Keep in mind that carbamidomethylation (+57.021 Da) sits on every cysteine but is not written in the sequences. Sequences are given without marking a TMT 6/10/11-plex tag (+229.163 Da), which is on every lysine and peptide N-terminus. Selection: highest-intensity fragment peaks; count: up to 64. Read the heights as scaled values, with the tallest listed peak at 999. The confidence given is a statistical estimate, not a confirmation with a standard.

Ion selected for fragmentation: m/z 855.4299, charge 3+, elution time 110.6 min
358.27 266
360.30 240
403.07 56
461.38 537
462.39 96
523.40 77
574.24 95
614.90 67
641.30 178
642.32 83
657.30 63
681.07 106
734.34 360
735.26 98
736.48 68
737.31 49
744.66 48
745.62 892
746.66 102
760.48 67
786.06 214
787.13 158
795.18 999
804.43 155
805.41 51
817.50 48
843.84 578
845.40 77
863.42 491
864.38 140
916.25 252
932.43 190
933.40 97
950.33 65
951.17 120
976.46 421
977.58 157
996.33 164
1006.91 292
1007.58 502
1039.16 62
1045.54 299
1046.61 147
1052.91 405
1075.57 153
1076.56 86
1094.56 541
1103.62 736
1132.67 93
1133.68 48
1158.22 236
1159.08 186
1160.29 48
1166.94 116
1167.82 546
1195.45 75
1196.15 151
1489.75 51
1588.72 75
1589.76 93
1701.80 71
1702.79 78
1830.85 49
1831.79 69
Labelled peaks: 358.27 (b1), 360.30 (y3), 461.38 (y4), 462.39 (y4 13C), 523.40 (b6++), 574.24 (y5), 641.30 (b3), 642.32 (b3 13C), 681.07 (b9++), 734.34 (y6), 735.26 (y6 13C), 745.62 (b10++), 760.48 (y13++), 786.06 (b11-H2O++), 795.18 (b11++), 804.43 (b4), 805.41 (b4 13C), 845.40 (y7-H2O), 863.42 (y7), 864.38 (y7 13C), 916.25 (b13++), 932.43 (b5), 933.40 (b5 13C), 976.46 (y8), 977.58 (y8 13C), 996.33 (b14++), 1045.54 (b6), 1046.61 (b6 13C), 1052.91 (b15++), 1075.57 (y9), 1076.56 (y9 13C), 1132.67 (b7), 1133.68 (b7 13C), 1158.22 (b17-H2O++), 1166.94 (b17++), 1195.45 (b18++), 1489.75 (b10), 1588.72 (b11), 1701.80 (b12), 1702.79 (b12 13C), 1830.85 (b13)
Peptide: QPWYQLSNNEVIECITQGR 0.99
PTMs: only the fixed ones | Formula: C109[13C]4H175N30[15N]O35S | Theoretical neutral mass: 2563.2692 Da | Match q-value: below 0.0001 | Protein: BDNF/NT-3 growth factors receptor (Ntrk2, P15209) | Protein positions: 751-769 | Taxon: Mus musculus | Residues the ladder does not order: P2-W3

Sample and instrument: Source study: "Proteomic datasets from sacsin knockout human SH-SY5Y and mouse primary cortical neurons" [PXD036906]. The specimen is from Mus musculus. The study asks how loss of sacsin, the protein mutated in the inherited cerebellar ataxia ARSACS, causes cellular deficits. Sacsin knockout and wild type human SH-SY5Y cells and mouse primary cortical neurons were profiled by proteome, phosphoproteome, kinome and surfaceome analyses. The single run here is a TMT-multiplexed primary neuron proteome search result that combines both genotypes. The proteins were cleaved with trypsin. Fragment ions were generated by CID. Low-resolution MS/MS; allow 0.5 m/z on fragment masses.